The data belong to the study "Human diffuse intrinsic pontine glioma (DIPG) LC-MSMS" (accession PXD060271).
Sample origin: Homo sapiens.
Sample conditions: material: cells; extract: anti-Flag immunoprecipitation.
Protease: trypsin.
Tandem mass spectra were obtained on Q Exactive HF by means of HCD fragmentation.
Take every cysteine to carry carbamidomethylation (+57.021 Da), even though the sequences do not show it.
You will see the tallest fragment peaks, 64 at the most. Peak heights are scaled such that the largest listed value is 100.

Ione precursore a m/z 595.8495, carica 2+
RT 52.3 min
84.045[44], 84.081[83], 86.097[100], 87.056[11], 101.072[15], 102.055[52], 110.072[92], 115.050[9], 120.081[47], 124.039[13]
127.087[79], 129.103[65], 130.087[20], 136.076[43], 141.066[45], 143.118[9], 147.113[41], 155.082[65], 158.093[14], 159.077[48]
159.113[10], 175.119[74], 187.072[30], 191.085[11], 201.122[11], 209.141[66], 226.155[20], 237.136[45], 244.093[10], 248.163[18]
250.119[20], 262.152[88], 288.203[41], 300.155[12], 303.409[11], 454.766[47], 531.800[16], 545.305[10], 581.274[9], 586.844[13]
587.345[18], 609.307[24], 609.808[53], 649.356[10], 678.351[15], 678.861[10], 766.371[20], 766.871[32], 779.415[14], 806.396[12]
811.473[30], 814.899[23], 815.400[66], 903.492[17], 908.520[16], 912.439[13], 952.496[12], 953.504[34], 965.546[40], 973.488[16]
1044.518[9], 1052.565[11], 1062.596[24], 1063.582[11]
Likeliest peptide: KPGPPLSPEIR [99%]
Mods: none
Error: +2.1 ppm
Intensity explained: 33%
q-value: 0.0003
Protein: Chromosome alignment-maintaining phosphoprotein 1 (CHAMP1, Q96JM3)
Location: 421-431
Species: Homo sapiens
Order not fixed by the main ion series: P5-E9
Ion assignments: 175.119 -> y(1), 288.203 -> y(2), 811.473 -> y(7), 908.520 -> y(8), 454.766 -> y(8)²⁺, 965.546 -> y(9), 1062.596 -> y(10), 531.800 -> y(10)²⁺, 226.155 -> b(2), 903.492 -> b(9), 158.093 -> y(1)-NH3, 586.844 -> precursor-H2O²⁺, 84.045 -> imm. E-H2O, 84.081 -> imm. K-NH3, 86.097 -> imm. L/I, 102.055 -> imm. E, 587.345 -> precursor-H2O²⁺+i